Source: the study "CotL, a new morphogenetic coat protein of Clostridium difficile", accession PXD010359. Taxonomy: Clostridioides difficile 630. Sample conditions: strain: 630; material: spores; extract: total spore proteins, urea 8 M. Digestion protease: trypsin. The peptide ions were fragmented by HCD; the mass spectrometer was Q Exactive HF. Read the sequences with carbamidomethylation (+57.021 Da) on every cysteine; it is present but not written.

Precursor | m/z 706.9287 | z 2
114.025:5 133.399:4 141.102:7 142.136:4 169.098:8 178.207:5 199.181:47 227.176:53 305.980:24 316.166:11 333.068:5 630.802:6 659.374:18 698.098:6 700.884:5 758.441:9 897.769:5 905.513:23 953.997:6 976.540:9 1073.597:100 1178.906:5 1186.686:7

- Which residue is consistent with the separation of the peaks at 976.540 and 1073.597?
  It works out to 97.057, which fits proline (P) (residue mass 97.053).

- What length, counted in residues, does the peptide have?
  Residues: 12.

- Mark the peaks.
  y5+ = 659.374; y6+ = 758.441; y7+ = 905.513; y8+ = 976.540; y9+ = 1073.597; y10+ = 1186.686; b2+ = 227.176; a2+ = 199.181; PA-CO internal = 141.102; PA internal = 169.098; PAF internal = 316.166

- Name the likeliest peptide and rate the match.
  LIIPAFVLEELR 99%

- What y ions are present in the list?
  y5, y6, y7, y8, y9 and y10.

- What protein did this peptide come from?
  Membrane protein (CD630_00290, Q18CB1), residues 196 to 207.

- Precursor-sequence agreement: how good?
  Calculation gives m/z 706.9292, hence an error of -0.7 ppm.